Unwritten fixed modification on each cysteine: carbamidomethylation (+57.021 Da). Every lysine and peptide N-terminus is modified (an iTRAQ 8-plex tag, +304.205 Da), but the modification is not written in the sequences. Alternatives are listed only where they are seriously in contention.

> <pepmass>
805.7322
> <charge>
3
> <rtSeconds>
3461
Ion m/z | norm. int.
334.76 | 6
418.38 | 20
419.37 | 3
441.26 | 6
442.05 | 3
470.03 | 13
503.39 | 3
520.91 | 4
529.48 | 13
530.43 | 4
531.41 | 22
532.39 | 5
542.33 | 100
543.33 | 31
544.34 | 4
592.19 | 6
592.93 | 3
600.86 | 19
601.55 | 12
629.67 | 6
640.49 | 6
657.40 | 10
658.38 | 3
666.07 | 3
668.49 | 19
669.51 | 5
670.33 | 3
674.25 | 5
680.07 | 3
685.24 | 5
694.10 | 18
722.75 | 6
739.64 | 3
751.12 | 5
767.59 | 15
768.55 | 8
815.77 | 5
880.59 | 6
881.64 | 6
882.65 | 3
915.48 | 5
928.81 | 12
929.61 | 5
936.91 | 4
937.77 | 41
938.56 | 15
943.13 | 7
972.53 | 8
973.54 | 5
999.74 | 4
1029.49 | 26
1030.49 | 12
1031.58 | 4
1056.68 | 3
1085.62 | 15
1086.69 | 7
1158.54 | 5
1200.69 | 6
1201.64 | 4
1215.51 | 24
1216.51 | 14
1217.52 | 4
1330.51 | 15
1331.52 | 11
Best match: ILHVNGFN[Deamidated]GEGGEEDPQAAR, very high
Mods: deamidation on N8; Error: -0.9 ppm; Residues whose order the peaks leave open: P16-R20
Explained peaks:
y5 542.33
y6 657.40
y8 915.48
y9 972.53
y10 1029.49
y11 1158.54
y12 1215.51
y13 1330.51
y18++ 943.13
b1 418.38
b2 531.41
b3 668.49
b3++ 334.76
b4 767.59
b5 881.64
b5++ 441.26
b6++ 470.03
b8 1200.69
b8++ 600.86
b10++ 694.10
b12++ 751.12
b15++ 937.77
a2 503.39
a3 640.49
b15-H2O++ or b15-NH3++ 928.81
b7 or b18++ 1085.62
b1 M+1 419.37
b2 M+1 532.39
y5 M+1 543.33
y6 M+1 658.38
b3 M+1 669.51
b4 M+1 768.55
b5 M+1 882.65
y9 M+1 973.54
y10 M+1 1030.49
b8 M+1 1201.64
y12 M+1 1216.51
y13 M+1 1331.52

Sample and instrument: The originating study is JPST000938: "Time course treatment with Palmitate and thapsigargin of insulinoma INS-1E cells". Organism(s): Rattus rattus. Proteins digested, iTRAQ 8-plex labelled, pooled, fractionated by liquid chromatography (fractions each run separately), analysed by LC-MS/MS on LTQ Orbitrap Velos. Experimental condition: material: INS-1E insulinoma cells; strain: INS-1E. The enzyme used for digestion was trypsin. Fragment spectra were generated by CID and measured on LTQ Orbitrap Velos. Fragment m/z values are accurate only to about 0.5.